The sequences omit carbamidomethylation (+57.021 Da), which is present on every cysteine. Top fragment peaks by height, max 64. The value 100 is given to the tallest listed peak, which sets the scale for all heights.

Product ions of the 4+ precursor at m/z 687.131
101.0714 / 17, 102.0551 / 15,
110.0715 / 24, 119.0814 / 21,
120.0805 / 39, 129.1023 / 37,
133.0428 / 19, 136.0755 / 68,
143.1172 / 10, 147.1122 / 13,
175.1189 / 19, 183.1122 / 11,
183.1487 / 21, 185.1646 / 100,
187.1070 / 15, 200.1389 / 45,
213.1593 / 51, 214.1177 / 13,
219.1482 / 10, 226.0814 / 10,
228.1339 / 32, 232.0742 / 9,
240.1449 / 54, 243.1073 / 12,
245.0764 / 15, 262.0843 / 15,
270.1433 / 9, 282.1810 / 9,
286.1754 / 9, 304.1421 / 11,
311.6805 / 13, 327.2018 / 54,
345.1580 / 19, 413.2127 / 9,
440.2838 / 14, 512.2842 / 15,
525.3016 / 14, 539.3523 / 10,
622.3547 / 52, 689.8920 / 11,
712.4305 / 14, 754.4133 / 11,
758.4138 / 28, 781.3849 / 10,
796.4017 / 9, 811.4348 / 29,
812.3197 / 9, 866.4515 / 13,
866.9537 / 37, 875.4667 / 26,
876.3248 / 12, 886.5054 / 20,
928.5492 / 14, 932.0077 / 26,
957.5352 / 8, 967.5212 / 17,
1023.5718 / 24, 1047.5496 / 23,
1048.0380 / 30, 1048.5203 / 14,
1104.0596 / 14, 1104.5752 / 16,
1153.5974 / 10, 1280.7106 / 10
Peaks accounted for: immonium Q (101.07); immonium E (102.06); immonium H (110.07); immonium C(cam) (133.04); y1 (175.12); a2 (185.16); int NI-28 (200.14); b2 (213.16); int VN (214.12); int NI (228.13); int CA (232.07); int QN (243.11); b3 (327.20); int LCA (345.16); b4 (440.28); y8^2 (512.28); b5 (539.35); y11^2 (689.89); y12^2 (754.41); y6 (758.41); y13^2 (811.43); y14-18^2 (866.45); y14-17^2 (866.95); y14^2 (875.47); y7 (886.51); y15^2 (932.01); y16^2 (967.52); y8 (1023.57); y17^2 (1047.55); y19^2 (1153.60)
Peptide: IVNIVLCAIQNELELHKENLNLR
How sure: 99%
PTMs: only the fixed ones; Calculated mass: 2744.5007 Da; Explained intensity: 54%; Backbone bonds with an ion: 15 of 22; Organism: Homo sapiens; Neutral mass: 2744.495 Da

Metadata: Organism: Homo sapiens. Digest: trypsin. The data were collected using HCD fragmentation.